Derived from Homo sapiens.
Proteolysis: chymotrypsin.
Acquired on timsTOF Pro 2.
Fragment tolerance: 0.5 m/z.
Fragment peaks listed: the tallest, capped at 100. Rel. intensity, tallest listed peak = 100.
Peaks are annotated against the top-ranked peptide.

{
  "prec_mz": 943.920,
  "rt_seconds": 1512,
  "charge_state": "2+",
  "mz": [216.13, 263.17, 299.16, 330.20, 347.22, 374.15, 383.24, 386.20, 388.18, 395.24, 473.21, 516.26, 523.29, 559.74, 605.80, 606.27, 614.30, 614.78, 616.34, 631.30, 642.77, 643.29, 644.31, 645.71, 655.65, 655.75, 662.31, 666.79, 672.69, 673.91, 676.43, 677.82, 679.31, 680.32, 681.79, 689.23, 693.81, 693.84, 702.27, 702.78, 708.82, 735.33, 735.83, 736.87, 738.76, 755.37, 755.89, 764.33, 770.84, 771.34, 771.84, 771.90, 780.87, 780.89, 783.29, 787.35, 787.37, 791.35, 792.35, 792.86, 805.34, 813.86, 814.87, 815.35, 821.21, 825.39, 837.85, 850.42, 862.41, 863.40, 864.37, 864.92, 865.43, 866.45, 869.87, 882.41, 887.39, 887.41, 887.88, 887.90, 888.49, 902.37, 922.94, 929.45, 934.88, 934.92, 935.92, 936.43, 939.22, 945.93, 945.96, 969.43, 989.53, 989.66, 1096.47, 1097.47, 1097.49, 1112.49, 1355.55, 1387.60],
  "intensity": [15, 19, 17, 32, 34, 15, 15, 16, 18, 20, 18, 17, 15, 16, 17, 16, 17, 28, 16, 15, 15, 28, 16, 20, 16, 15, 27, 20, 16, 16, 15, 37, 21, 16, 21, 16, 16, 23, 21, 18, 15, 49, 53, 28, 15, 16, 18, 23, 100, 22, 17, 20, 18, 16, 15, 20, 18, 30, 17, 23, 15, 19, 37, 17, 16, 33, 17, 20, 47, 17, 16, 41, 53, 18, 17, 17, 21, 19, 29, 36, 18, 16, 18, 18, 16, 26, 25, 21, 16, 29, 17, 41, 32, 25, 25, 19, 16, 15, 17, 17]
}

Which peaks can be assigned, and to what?
347.22 = y3 +SQL, 662.31 = y6 +EDA, 791.35 = y7 +E, 693.84 = y13²⁺, 887.39 = y18²⁺, 299.16 = b4, 386.20 = b5 +S, 825.39 = b9, 882.41 = b10 +G, 1096.47 = b12 +DV, 677.82 = b14²⁺ +EE, 735.33 = b15²⁺ +D, 770.84 = b16²⁺ +A, 330.20 = y3-NH3, 516.26 = y5-NH3, 865.43 = b10-NH3, 473.21 = a6, 934.92 = precursor-H2O²⁺, 792.35 = y7 iso1, 866.45 = b10-NH3 iso1, 1097.47 = b12 iso1

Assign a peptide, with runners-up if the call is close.
- [Acetyl]-AAGGSDPRAGDVEEDASQL (99%)